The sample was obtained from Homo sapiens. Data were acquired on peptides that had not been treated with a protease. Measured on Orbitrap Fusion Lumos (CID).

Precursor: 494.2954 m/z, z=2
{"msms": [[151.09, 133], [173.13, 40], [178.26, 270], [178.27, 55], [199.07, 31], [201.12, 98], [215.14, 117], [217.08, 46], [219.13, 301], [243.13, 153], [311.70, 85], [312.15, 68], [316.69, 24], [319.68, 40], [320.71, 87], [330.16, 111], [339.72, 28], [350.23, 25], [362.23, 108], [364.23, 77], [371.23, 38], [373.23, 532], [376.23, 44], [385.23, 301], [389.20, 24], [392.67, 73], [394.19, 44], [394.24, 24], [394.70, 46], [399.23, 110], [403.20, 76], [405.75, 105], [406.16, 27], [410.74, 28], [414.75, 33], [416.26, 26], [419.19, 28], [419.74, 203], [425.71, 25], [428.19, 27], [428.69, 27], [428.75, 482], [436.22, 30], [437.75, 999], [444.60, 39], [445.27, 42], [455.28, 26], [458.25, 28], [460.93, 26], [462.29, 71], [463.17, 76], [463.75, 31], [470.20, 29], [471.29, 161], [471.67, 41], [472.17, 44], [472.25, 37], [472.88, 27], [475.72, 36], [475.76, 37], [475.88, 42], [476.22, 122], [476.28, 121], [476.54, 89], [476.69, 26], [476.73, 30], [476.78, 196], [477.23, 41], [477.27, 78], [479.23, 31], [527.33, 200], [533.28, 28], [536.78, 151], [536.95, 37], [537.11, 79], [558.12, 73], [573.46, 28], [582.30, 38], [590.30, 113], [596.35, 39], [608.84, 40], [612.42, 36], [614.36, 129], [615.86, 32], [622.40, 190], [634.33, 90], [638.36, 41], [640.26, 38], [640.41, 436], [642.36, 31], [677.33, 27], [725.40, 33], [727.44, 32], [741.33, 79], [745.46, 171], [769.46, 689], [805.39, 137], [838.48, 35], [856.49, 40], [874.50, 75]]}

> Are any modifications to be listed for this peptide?
No, none to report.

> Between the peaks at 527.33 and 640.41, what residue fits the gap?
Here the gap is 113.08, a match for leucine or isoleucine (L/I) with its residue mass of 113.08.

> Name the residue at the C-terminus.
Residue: leucine or isoleucine (L/I).

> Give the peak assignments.
219.13	y2
745.46	y6
373.23	y6++
874.50	y7
437.75	y7++
243.13	b2
399.23	b3
527.33	b4
640.41	b5
320.71	b5++
769.46	b6
385.23	b6++
856.49	b7
428.75	b7++
201.12	y2-H2O
330.16	y3-H2O
727.44	y6-H2O
364.23	y6-H2O++
622.40	b5-H2O
311.70	b5-H2O++
376.23	b6-H2O++
838.48	b7-H2O
419.74	b7-H2O++
215.14	a2
612.42	a5
199.07	ES-H2O internal
217.08	ES internal

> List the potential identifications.
LERKIESL
Confidence: fairly confident
Also possible: IERKLESL, doubtful
Leucine and isoleucine cannot be told apart here.

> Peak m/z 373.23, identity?
The peak at m/z 373.23 is y6++: the last 6 residues (RKIESL), charge 2+.